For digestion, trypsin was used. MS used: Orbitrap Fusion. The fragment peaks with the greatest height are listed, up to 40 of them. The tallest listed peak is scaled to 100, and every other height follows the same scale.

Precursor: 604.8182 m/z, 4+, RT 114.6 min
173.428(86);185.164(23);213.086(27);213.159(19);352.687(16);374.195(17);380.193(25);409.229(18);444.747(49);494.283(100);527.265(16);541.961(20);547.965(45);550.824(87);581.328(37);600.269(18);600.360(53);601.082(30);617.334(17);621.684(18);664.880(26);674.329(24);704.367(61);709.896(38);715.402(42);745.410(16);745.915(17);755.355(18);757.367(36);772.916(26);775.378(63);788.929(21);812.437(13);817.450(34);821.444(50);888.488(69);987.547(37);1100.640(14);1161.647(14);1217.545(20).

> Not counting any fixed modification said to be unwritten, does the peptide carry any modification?
No, nothing to report.

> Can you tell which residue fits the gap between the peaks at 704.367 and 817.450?
Spacing 113.083 -> leucine or isoleucine (L/I), residue mass 113.084.

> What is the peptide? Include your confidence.
LEHFFTPDTEVIVALSAQKDR [very high]

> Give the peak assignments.
185.164: internal VI-CO
213.086: internal PD
213.159: internal VI
352.687: y6^2
380.193: b3
409.229: y7^2
444.747: y8^2
494.283: y9^2
527.265: b4
547.965: y15^3
550.824: y10^2
600.269: b10-H2O^2
600.360: y11^2
617.334: y5
664.880: y12^2
674.329: b5
704.367: y6
715.402: y13^2
757.367: b6-H2O
772.916: y14^2
775.378: b6
812.437: y15-H2O^2
817.450: y7
821.444: y15^2
888.488: y8
1100.640: y10
1217.545: b10

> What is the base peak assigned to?
mz=494.283; ion=y9^2; description=the last 9 residues (VALSAQKDR), charge 2+

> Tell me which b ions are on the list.
b3, b4, b5, b6 and b10.

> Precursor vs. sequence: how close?
Expected m/z 604.8181; deviation +0.1 ppm.

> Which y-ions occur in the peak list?
y5, y6, y7, y8, y9, y10, y11, y12, y13, y14 and y15.